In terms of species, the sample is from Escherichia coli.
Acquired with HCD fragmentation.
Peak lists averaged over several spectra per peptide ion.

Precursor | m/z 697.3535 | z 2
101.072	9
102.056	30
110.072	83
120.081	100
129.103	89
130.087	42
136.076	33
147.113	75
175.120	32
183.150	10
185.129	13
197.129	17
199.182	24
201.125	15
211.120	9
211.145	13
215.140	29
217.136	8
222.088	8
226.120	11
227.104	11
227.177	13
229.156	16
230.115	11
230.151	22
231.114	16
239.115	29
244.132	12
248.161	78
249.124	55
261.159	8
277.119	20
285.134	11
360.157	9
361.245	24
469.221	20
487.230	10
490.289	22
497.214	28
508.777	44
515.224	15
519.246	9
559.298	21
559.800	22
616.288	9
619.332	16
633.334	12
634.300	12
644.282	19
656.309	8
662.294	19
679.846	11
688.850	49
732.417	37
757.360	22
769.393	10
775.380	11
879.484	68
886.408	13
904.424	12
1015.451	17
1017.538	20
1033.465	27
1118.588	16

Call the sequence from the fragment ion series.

The precursor m/z of 697.3535 at charge 2+ translates to a neutral mass of 1392.692 Da.

We read the y series from the C-terminus, starting from water plus a proton (19.018):
y1 147.113: +128.095 = K
y2 248.161: +101.048 = T
y3 361.245: +113.084 = L/I
y4 490.289: +129.044 = E
y5 619.332: +129.043 = E
y6 732.417: +113.085 = L/I
y7 879.484: +147.067 = F
Last y ion to MH+: 514.22 = a gap of unknown composition

In the b series, reading runs from the N-terminus and begins at a proton (1.007):
b2 277.119: +276.112 = perhaps E + F (order unknown)
b4 515.224: +238.105 = perhaps H + T (order unknown)
b5 662.294: +147.070 = F
b6 775.380: +113.086 = L/I
b7 904.424: +129.044 = E
b8 1033.465: +129.041 = E
From: last b ion; to: whole peptide (MH+ - H2O); difference: 342.22 = a gap of unknown composition

So far the sequence reads [gap 276.112][gap 238.105]FLEELTK, with masses in place of the unread parts. Mass does not tell L from I, so L stands for either.

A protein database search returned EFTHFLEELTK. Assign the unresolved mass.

276.112 Da is EF, whose residues add up to 276.111.
238.105 Da is TH, whose residues add up to 238.107.
Whole peptide: calculated 1392.693 Da, measured 1392.692.

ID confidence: 99%
Assigned peaks:
  120.081 immonium F
  129.103 y1-H2O
  110.072 immonium H
  248.161 y2
  147.113 y1
  879.484 y7
  249.124 a2
  508.777 y8 2+
  130.087 y1-NH3
  732.417 y6
  102.056 a1
  215.140 internal-LT
  239.115 internal-TH
  497.214 b4-H2O
  1033.465 b8
  361.245 y3
  559.800 y9 2+ iso1
  230.151 y2-H2O
  490.289 y4
  559.298 y9 2+
  277.119 b2
  662.294 b5
  644.282 b5-H2O
  197.129 internal-LT-H2O
  1015.451 b8-H2O
  619.332 y5
  515.224 b4
  886.408 b7-H2O
  904.424 b7
  634.300 a5
  285.134 internal-HF
  775.380 b6
  487.230 a4
  519.246 internal-FLEE
  360.157 b3-H2O
  211.120 internal-TH-CO
  261.159 internal-FL